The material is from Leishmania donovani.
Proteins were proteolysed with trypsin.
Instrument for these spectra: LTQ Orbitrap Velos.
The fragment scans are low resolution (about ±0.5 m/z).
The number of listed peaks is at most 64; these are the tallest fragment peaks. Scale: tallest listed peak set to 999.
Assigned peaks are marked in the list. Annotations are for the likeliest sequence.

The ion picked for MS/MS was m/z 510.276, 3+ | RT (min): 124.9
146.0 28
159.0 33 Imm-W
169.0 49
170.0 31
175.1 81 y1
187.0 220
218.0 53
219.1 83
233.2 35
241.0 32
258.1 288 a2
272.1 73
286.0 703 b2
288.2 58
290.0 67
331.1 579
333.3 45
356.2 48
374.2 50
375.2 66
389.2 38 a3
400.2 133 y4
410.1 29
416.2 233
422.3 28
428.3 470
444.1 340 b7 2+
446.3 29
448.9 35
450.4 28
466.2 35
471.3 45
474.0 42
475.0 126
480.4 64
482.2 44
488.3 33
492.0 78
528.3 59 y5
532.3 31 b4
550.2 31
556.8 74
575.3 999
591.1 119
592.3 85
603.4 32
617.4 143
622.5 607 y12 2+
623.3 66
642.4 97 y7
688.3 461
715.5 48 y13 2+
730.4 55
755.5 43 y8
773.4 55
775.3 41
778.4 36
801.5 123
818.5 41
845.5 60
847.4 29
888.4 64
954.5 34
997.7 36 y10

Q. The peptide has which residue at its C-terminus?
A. R, that is, arginine.

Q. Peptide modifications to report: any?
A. Modifications to report: none.

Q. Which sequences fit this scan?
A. VWMDIEIGGKPAGR - 90%

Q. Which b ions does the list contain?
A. b2, b4 and b7.

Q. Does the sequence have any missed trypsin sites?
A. There are none.

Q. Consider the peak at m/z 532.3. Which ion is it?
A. m/z 532.3 is labelled b4, which refers to the first 4 residues (VWMD), charge 1+.